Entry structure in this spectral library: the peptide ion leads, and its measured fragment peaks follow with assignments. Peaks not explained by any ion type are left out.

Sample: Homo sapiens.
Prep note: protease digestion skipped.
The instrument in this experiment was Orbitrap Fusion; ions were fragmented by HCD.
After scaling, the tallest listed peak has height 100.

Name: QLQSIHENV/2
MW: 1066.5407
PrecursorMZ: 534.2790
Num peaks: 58
84.04 22 immonium E-H2O
86.10 17 immonium L/I
101.07 26 a1
102.05 3 immonium E
110.07 42 immonium H
118.09 7 y1
198.09 3 int(QS-H2O)
214.16 20 a2
215.10 3 y2-NH3
216.10 2 int(QS)
224.14 12 b2-H2O
225.12 11 b2-NH3
226.08 2 int(EN-H2O)
232.13 3 y2
239.11 4 int(HE-CO)
242.15 11 b2
244.09 2 int(EN)
249.10 4 int(HE-H2O)
251.15 4 int(IH)
267.11 13 int(HE)
320.17 4 int(SIH-H2O)
338.18 6 int(SIH)
343.16 2 y3-H2O
345.19 7 b6-H2O++
352.20 6 b3-H2O
353.18 18 b3-NH3
361.17 2 y3
363.14 4 int(HEN-H2O)
370.21 3 b3
380.19 2 int(IHE)
381.15 4 int(HEN)
404.70 2 y7-H2O++
409.71 5 b7-H2O++
413.71 3 y7++
439.23 7 b4-H2O
440.21 3 b4-NH3
466.24 2 int(QSIH)
466.73 10 b8-H2O++
467.23 22 b8-NH3++
475.74 7 b8++
480.22 2 y4-H2O
481.20 3 y4-NH3
498.23 22 y4
525.27 100 p-H2O++
552.31 7 b5-H2O
611.31 6 y5
680.34 2 y6-H2O
681.32 4 y6-NH3
689.37 4 b6-H2O
690.36 2 b6-NH3
698.35 25 y6
808.39 5 y7-H2O
809.38 13 y7-NH3
818.41 2 b7-H2O
819.40 3 b7-NH3
826.40 15 y7
933.44 9 b8-NH3
939.49 3 y8
Confidence: 0.99

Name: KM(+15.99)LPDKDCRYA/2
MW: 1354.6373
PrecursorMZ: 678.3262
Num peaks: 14
212.14 25 b2-CH4SO
325.22 12 b3-CH4SO
484.22 19 y8++
512.23 62 y4
540.76 8 y9++
582.28 15 y10-CH4SO++
614.28 13 y10++
627.26 13 y5
646.33 96 p-CH4SO++
755.35 43 y6
870.37 11 y7
967.43 100 y8
1080.51 30 y9
1163.54 10 y10-CH4SO
Confidence: 0.99